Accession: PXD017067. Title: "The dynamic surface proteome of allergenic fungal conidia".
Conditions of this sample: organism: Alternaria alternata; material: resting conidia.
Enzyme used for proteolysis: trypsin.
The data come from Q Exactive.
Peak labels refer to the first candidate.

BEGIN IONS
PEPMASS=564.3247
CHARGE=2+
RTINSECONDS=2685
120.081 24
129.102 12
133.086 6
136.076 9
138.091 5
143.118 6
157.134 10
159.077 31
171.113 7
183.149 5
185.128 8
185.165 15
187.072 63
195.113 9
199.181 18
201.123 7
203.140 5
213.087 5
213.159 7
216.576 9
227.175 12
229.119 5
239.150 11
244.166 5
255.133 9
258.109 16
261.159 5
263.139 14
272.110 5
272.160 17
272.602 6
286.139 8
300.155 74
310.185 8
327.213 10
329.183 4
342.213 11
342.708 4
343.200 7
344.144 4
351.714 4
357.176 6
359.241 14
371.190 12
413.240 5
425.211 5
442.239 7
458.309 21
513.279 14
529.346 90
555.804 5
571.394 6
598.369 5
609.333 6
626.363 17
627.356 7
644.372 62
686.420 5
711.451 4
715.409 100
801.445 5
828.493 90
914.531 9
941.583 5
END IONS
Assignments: y2 (203.140), y3 (359.241), y4 (458.309), y5 (529.346), y6 (644.372), y7 (715.409), y8 (828.493), y9 (941.583), b2 (187.072), b3 (300.155), b4 (413.240), y2-H2O (185.128), y3-NH3 (342.213), y6-H2O (626.363), a2 (159.077), a3 (272.160), int AV-CO (143.118), int AV (171.113), int IL-CO (199.181), int IL (227.175), int ADA (258.109), int DAV (286.139), int AVR (327.213), int ADAV (357.176), int DAVR (442.239)
Sequence: DAILADAVRLA
Estimated probability: 99%
Competing matches: n/a
Formula: C49H86N14O16
Monoisotopic mass: 1126.6346 Da
Intensity explained: 70%
Cleavages seen: 8 of 10
Observed mass: 1126.635 Da
Cleavage: one end was not made by the enzyme